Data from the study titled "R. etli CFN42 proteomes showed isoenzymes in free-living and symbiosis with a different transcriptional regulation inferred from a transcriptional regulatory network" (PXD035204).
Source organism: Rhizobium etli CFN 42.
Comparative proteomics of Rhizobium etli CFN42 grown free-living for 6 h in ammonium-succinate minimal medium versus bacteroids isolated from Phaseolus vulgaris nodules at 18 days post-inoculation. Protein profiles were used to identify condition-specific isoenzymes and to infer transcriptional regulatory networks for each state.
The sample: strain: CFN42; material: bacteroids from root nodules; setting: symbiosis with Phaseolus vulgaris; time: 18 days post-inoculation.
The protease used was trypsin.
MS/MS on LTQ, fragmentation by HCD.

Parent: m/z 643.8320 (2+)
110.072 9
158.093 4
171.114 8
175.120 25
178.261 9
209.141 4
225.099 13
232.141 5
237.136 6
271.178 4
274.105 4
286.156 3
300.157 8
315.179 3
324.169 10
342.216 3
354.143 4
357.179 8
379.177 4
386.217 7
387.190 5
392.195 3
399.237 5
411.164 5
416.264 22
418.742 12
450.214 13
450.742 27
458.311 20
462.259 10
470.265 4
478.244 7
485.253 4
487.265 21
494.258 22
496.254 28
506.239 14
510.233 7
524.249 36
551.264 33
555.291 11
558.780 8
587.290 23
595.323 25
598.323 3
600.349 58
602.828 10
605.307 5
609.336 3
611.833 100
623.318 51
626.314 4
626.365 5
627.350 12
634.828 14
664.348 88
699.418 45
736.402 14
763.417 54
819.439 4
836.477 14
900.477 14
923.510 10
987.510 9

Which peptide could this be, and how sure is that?
LGESHVLTAM[Oxidation]GR (99%)

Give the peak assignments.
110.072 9 imm(H)
158.093 4 y1-NH3
171.114 8 b2
175.120 25 y1
178.261 9 unknown
209.141 4 internal HV-CO
225.099 13 internal SH
232.141 5 y2
237.136 6 internal HV
271.178 4 unknown
274.105 4 internal GES
286.156 3 unknown
300.157 8 b3
315.179 3 y3-CH4SO
324.169 10 internal SHV
342.216 3 unknown
354.143 4 internal ESH
357.179 8 unknown
379.177 4 y3
386.217 7 y4-CH4SO
387.190 5 b4
392.195 3 unknown
399.237 5 unknown
411.164 5 internal GESH
416.264 22 unknown
418.742 12 y8-CH4SO^2
450.214 13 y4
450.742 27 y8^2
458.311 20 unknown
462.259 10 y9-CH4SO^2
470.265 4 unknown
478.244 7 unknown
485.253 4 y9-H2O^2
487.265 21 y5-CH4SO
494.258 22 y9^2
496.254 28 a5
506.239 14 b5-H2O
510.233 7 unknown
524.249 36 b5
551.264 33 y5
555.291 11 y11-CH4SO^2
558.780 8 y10^2
587.290 23 y11^2
595.323 25 a6
598.323 3 unknown
600.349 58 y6-CH4SO
602.828 10 unknown
605.307 5 b6-H2O
609.336 3 unknown
611.833 100 parent-CH4SO^2
623.318 51 b6
626.314 4 unknown
626.365 5 unknown
627.350 12 unknown
634.828 14 parent-H2O^2
664.348 88 y6
699.418 45 y7-CH4SO
736.402 14 b7
763.417 54 y7
819.439 4 b8-H2O
836.477 14 y8-CH4SO
900.477 14 y8
923.510 10 y9-CH4SO
987.510 9 y9

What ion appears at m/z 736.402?
The m/z 736.402 peak is b7, meaning the first 7 residues (LGESHVL), charge 1+.